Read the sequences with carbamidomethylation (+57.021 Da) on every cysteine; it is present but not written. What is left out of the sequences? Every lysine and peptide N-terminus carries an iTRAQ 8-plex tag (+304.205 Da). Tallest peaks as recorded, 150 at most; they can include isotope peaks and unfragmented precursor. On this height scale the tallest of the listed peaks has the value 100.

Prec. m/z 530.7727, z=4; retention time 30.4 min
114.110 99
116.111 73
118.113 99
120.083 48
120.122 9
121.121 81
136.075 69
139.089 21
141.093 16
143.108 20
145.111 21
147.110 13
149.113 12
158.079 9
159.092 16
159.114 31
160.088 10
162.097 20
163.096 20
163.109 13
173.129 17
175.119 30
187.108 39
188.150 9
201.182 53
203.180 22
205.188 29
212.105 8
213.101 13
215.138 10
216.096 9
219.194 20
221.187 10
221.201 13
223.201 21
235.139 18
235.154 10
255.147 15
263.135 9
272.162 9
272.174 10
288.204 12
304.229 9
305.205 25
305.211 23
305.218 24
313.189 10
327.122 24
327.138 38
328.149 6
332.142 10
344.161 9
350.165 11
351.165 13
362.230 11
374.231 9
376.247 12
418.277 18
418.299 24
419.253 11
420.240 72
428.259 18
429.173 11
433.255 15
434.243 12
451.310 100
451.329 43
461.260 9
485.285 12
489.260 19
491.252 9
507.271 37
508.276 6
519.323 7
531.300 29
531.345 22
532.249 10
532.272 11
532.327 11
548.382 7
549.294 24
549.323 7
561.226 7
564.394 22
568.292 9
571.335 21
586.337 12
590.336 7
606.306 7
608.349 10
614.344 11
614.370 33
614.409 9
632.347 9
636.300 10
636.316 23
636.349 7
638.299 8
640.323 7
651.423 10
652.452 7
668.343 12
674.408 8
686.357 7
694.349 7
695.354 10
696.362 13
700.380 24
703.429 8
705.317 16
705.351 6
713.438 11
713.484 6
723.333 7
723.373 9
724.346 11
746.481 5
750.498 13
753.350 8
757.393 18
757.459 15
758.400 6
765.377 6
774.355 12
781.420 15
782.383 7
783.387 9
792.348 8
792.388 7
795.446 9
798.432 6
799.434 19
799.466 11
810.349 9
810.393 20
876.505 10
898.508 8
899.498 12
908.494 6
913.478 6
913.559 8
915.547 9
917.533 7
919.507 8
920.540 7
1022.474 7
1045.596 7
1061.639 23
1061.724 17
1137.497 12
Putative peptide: DSESSPNDFSVSLK 0.90
Mods: only the fixed ones; Precursor mass error: -13.1 ppm; Intensity explained: 28%; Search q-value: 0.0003; Protein: Cytoplasmic protein (NCK1, A0ABI7Z6D3); Position in protein: 309-322; Protein's organism: Felis catus; Measured neutral mass: 2119.062 Da; Order not fixed by the main ion series: P6-S10
Peak identities: 451.310 -> y1 +K | 564.394 -> y2 +L | 651.423 -> y3 +S | 750.498 -> y4 +V | 420.240 -> b1 +D | 507.271 -> b2 +S | 636.316 -> b3 +E | 723.333 -> b4 +S | 810.393 -> b5 +S | 489.260 -> b2-H2O | 782.383 -> a5 | 305.211 -> tag ion | 114.110 -> reporter | 116.111 -> reporter | 118.113 -> reporter | 120.122 -> reporter | 121.121 -> reporter | 508.276 -> b2 isotope

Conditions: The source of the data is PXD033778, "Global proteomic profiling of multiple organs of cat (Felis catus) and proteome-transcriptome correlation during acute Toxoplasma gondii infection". The biological source of the sample is Felis catus. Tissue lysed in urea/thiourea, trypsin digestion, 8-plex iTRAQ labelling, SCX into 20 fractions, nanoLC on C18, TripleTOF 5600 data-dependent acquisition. Sample conditions: time: 7 days post-infection. The digesting enzyme was trypsin. Acquisition instrument: TripleTOF 5600.